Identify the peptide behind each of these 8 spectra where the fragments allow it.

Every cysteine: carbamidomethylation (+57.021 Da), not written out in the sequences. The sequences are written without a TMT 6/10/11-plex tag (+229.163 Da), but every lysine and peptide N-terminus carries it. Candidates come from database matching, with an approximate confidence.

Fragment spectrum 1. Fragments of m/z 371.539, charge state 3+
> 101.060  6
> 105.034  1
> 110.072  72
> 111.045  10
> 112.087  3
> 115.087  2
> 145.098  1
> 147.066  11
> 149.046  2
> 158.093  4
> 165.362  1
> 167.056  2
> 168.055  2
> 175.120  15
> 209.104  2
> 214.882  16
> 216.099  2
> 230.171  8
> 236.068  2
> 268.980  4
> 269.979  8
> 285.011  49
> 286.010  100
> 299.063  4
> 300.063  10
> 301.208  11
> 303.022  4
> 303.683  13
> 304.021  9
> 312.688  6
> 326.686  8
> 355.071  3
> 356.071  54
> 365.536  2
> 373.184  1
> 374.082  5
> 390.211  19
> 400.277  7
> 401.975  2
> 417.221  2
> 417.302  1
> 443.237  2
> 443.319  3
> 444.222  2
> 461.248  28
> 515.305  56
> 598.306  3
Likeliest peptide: AVDHATNR
Chance of being right: 0.90
Protein: Very long-chain specific acyl-CoA dehydrogenase, mitochondrial (ACADVL, P49748)
Residues: 359-366
Order not shown by the fragments: T6-N7
Marked peaks:
imm H: 110.07
imm R-NH3: 112.09
y1-NH3: 158.09
y1: 175.12
cleaved tag: 230.17
b1: 301.21
b4 2+: 326.69
p-H2O 3+: 365.54
y3-NH3: 373.18
y3: 390.21
b2: 400.28
y4-H2O: 443.24
y4-NH3: 444.22
y4: 461.25
b3: 515.31
y5: 598.31

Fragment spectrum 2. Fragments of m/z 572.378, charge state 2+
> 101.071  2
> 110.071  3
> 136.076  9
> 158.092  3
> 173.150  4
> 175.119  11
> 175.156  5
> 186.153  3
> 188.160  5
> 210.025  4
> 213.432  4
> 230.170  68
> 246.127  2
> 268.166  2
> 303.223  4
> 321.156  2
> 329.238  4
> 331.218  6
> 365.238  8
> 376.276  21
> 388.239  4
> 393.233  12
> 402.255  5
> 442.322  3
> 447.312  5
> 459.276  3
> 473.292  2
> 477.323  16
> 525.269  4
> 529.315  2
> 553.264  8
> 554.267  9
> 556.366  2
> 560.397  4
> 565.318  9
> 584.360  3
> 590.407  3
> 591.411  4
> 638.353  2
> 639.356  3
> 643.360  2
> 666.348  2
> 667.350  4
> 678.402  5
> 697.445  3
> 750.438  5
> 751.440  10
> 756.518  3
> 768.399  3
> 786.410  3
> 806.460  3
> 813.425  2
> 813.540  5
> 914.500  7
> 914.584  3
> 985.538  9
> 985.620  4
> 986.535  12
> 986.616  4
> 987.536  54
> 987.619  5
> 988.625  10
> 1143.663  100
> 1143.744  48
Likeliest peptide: TGPVLAK
Chance of being right: 0.70
Marked peaks:
cleaved tag: 230.17
a1: 303.22
b1: 331.22
y1: 376.28
b2: 388.24
y2: 447.31
a4: 556.37
y3: 560.40
b4: 584.36
b5: 697.45
y5: 756.52
y6: 813.54
p: 1143.74

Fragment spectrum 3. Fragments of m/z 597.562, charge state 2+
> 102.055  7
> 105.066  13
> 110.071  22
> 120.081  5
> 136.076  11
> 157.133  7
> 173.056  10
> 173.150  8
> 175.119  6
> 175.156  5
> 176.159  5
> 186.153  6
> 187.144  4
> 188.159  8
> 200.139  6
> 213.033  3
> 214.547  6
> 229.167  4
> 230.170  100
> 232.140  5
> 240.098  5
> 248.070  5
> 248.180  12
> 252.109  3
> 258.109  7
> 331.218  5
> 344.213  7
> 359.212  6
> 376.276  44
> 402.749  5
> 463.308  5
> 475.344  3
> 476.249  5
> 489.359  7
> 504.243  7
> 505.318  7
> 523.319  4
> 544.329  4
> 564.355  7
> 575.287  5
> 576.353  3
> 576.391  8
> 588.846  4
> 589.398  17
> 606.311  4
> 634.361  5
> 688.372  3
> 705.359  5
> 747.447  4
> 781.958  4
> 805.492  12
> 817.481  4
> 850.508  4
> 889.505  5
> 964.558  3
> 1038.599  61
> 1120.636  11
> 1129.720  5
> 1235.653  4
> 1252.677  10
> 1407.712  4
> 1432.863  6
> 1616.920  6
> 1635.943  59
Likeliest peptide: unassigned

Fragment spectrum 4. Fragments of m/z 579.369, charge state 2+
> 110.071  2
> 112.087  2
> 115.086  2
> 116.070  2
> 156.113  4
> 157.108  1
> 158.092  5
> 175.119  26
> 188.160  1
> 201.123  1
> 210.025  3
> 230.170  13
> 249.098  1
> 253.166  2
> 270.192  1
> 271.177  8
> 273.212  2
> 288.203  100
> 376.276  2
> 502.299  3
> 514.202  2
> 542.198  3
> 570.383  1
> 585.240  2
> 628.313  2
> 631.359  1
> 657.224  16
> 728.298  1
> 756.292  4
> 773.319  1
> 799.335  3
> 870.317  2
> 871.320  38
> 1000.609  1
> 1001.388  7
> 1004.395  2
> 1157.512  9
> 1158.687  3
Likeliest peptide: no reliable match

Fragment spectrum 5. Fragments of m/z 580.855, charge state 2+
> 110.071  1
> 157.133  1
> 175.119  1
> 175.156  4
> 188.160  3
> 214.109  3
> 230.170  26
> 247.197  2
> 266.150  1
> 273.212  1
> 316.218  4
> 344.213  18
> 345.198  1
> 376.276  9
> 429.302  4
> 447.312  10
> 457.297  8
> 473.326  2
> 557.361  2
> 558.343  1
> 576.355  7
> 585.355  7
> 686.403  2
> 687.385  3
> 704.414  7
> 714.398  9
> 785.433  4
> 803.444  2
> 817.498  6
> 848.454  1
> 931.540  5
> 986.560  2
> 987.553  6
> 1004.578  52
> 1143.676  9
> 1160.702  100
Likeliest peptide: no peptide assigned

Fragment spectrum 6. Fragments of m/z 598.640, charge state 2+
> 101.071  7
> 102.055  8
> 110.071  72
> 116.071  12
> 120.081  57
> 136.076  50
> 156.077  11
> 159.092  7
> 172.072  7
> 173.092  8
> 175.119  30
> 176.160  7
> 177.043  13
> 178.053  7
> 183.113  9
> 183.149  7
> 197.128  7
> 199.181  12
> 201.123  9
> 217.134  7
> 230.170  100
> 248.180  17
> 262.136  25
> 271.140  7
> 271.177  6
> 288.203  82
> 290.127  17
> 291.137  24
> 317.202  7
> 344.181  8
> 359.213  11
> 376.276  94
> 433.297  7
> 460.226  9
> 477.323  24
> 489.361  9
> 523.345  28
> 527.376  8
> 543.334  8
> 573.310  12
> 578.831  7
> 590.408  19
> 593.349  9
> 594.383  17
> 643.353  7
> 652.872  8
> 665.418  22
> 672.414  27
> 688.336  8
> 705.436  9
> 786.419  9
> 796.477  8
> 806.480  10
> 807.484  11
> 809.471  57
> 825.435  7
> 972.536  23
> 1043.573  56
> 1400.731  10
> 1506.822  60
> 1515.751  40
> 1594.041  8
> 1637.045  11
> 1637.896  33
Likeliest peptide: none found

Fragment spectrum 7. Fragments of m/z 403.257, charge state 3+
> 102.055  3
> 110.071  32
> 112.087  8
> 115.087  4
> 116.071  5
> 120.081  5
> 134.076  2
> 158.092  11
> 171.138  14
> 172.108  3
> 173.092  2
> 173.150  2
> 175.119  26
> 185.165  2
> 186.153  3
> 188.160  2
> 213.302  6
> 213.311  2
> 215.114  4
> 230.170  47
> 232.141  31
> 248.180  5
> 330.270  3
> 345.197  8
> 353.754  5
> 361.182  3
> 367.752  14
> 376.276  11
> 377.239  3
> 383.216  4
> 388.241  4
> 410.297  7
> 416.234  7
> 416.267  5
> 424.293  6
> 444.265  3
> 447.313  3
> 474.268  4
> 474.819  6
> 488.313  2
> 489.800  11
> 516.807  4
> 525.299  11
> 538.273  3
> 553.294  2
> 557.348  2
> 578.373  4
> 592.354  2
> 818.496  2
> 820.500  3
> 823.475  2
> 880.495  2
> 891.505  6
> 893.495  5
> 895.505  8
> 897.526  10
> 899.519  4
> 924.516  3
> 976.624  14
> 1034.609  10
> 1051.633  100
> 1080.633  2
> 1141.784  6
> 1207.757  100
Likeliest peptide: not identified

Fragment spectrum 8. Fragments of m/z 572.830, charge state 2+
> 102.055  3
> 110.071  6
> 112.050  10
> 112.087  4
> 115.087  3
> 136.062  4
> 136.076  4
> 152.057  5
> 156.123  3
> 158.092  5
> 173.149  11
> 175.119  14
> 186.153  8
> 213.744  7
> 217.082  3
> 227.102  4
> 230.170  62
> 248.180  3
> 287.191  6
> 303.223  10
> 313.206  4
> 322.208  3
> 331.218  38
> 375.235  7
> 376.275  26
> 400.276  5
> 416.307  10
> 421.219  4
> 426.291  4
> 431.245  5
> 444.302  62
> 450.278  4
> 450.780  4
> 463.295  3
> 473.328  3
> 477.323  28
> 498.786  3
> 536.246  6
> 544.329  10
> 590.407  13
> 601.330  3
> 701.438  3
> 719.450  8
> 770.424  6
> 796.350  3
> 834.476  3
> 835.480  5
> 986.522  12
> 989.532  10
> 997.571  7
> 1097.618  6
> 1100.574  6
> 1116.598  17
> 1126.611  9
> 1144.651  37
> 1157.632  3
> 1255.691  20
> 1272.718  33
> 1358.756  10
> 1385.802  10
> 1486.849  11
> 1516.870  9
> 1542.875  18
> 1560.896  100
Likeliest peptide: unidentified

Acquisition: Sample: Homo sapiens. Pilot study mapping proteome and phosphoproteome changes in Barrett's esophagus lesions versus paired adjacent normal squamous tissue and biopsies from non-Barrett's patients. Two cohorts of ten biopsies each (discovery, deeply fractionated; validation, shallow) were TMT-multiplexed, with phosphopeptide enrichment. Proteolytic enzyme: trypsin. Recorded on Q Exactive HF-X. Fragments with a clear isotope pattern were recalculated as singly charged ions.